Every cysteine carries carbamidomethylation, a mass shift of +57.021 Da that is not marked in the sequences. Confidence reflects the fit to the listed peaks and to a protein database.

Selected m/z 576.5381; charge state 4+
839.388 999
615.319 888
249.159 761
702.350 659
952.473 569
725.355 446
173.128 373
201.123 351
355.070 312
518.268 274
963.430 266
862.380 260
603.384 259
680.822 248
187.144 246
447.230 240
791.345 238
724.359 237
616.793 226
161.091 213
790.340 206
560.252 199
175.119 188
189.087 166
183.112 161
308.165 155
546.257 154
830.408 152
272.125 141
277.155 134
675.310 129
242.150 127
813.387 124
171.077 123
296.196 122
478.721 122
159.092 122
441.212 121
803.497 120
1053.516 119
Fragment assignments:
y1 +R: 175.119
y4 +GQS: 447.230
y5 +A: 518.268
y6 +P: 615.319
y6^2: 308.165
y7 +S: 702.350
y8 +Q: 830.408
b8^2: 478.721
b9^2 +Y: 560.252
b10^2 +L: 616.793
b11^2 +Q: 680.822
y8-NH3: 813.387
Sequences that fit:
1) PHSRPYM(+15.99)AYLQIQSPAGQSR: 85%
PTMs: oxidation on M7
Chemical formula: C100H155N31O30S
Theoretical neutral mass: 2302.1277 Da
Error: -1.9 ppm
Share of listed intensity explained: 32%
Bond coverage: 10 of 19
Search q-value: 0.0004
Species: Homo sapiens
Neutral mass: 2302.123 Da
Order not fixed by the main ion series: P1-A8, G17-S19

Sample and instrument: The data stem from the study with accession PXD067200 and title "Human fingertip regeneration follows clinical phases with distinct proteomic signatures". The sample was taken from Homo sapiens. Sample conditions: material: wound fluid; clinical group: fingertip amputation wound; treatment: silicone finger cap. Digestion: trypsin. Spectra were acquired on Q Exactive HF.